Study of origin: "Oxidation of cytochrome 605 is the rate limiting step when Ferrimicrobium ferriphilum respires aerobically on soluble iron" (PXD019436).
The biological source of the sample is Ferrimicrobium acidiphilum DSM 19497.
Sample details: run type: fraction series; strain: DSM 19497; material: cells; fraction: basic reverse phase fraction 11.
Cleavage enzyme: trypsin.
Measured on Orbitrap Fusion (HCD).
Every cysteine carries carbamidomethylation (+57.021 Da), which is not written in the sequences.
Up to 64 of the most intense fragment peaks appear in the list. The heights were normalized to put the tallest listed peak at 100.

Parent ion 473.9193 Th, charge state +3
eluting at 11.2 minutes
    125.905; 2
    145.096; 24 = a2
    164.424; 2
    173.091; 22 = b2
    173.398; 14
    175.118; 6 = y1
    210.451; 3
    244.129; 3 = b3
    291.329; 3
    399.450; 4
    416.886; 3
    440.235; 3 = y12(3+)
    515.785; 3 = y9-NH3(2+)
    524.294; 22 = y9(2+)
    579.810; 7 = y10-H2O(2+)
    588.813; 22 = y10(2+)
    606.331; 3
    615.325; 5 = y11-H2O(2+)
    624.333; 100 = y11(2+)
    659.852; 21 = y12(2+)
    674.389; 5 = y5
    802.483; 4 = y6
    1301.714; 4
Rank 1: TAAEGSTKEELKR, probability 0.99
Modified residues: none | Elemental formula: C58H102N18O23 | Precursor error: -0.3 ppm | Explained intensity: 87% | Bonds covered: 7 of 12 | Taxon: Ferrimicrobium acidiphilum